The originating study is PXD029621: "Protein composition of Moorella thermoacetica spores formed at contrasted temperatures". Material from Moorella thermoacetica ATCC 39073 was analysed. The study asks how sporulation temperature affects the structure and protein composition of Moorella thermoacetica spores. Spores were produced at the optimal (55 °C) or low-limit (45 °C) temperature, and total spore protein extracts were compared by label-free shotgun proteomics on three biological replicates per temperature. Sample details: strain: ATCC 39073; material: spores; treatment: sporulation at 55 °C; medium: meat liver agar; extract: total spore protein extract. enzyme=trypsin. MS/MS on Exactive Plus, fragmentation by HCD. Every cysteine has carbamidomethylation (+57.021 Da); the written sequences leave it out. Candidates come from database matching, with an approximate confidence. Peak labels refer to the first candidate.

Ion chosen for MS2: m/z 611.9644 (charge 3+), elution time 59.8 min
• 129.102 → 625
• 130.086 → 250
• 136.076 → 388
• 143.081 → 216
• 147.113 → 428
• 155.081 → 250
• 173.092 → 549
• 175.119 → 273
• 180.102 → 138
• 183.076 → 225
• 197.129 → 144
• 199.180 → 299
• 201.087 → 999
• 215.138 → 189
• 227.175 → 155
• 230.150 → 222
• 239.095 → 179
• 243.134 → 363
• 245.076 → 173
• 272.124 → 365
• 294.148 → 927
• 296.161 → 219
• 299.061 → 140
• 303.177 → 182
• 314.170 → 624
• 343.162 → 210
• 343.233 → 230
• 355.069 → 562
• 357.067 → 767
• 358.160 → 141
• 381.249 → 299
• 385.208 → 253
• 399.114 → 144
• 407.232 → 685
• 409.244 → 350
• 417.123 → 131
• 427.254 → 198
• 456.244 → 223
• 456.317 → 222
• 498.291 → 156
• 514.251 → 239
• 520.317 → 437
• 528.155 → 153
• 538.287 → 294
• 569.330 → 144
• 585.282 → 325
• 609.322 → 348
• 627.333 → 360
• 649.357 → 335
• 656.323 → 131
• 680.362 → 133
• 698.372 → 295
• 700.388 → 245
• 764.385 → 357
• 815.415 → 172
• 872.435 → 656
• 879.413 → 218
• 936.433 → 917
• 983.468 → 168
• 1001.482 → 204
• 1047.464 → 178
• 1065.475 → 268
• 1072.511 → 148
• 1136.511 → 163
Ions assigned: {"y1": 147.113, "y2": 294.148, "y3": 407.232, "y4": 520.317, "y5": 649.357, "y6": 764.385, "y7": 879.413, "y8": 936.433, "y9": 1065.475, "y10": 1136.511, "b2": 201.087, "b3": 314.170, "b4": 427.254, "b6": 627.333, "b7": 698.372, "y1-H2O": 129.102, "y1-NH3": 130.086, "y2-CH4SO": 230.150, "y3-CH4SO": 343.233, "y4-CH4SO": 456.317, "y6-CH4SO": 700.388, "y7-CH4SO": 815.415, "y8-CH4SO": 872.435, "y9-CH4SO": 1001.482, "y9-H2O": 1047.464, "y10-CH4SO": 1072.511, "b2-H2O": 183.076, "b3-H2O": 296.161, "b4-H2O": 409.244, "b5-H2O": 538.287, "b6-H2O": 609.322, "b7-H2O": 680.362, "a2": 173.092, "internal-AA": 143.081, "internal-LI-CO": 199.180, "internal-IE-CO": 215.138, "internal-LI": 227.175, "internal-IE": 243.134, "internal-DE": 245.076, "internal-EAA": 272.124, "internal-EAAA": 343.162, "internal-DEL": 358.160, "internal-IEAA": 385.208, "internal-EGDD": 417.123}
Rank 1: EALIEAAAEGDDELLM(ox)K [near certain, 99%]
Modified residues: oxidation on M16
Formula: C77H128N18O31S
Precursor mass error: +0.0 ppm
Explained intensity: 75%
Bond coverage: 14 of 16
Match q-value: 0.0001
Neutral mass: 1832.871 Da
Order taken from the database: E1-A2, E5-A6